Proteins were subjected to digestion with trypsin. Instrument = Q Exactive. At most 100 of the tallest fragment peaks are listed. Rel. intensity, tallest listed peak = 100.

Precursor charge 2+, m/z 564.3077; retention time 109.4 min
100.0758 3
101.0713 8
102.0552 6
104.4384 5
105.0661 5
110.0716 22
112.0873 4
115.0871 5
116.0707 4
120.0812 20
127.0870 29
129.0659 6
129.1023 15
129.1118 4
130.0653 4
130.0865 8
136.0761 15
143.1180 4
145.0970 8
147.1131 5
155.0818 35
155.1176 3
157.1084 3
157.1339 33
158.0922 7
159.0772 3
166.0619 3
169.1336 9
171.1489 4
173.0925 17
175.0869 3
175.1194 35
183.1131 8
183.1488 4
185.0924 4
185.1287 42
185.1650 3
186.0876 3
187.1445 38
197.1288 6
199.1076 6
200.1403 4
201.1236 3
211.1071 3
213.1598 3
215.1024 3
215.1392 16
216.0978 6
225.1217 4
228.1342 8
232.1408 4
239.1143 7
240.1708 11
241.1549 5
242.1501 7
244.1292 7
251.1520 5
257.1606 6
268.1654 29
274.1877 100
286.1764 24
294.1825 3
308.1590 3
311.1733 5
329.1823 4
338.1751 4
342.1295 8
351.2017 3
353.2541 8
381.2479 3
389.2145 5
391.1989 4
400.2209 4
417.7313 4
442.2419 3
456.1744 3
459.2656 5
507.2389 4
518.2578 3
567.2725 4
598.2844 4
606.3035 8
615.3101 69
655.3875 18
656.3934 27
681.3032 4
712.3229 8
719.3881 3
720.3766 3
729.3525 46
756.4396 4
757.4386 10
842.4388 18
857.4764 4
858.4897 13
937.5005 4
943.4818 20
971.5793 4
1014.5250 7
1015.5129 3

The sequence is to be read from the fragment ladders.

The precursor at m/z 564.3077, charge 2+, has a neutral mass of 1126.601 Da.

y fragments, read from the C-terminus, starting with one water and one proton (19.018):
y1 175.1194: +156.1016 = R
y2 274.1877: +99.0683 = V
y3 389.2145: +115.0268 = D
y4 518.2578: +129.0433 = E
y5 615.3101: +97.0523 = P
y6 729.3525: +114.0424 = N
y7 842.4388: +113.0863 = L/I
y8 943.4818: +101.0430 = T
y9 1014.5250: +71.0432 = A
Beyond the last y ion, up to the whole peptide (MH+): 113.08 = L/I

From a start of one proton (1.007), the b ions read from the N-terminal end:
b2 185.1287: +184.1214 = a gap that may be A + L/I (this step gives no order)
b3 286.1764: +101.0477 = T

Result: LATLNPEDVR, 1126.598 Da (calculated). Telling L from I takes more than these masses.

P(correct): 0.99
Fragment matches:
mz,ion
274.1877,y2
615.3101,y5
729.3525,y6
185.1287,b2
187.1445,int(TL-28)
175.1194,y1
155.0818,int(AT-18)
157.1339,a2
268.1654,b3-18
286.1764,b3
943.4818,y8
842.4388,y7
173.0925,int(AT)
215.1392,int(TL)
228.1342,int(LN)
145.0970,int(AT-28)
342.1295,int(PED)
712.3229,y6-17
1014.5250,y9
158.0922,y1-17
257.1606,y2-17
197.1288,int(TL-18)
102.0552,Imm-E
389.2145,y3
311.1733,int(TLN-18)
200.1403,int(LN-28)
112.0873,Imm-R-17
598.2844,y5-17
400.2209,int(ATLN)
329.1823,int(TLN)
308.1590,y5(2+)
157.1084,y1-18
518.2578,y4
381.2479,b4-18
215.1024,int(DV)
456.1744,int(NPED)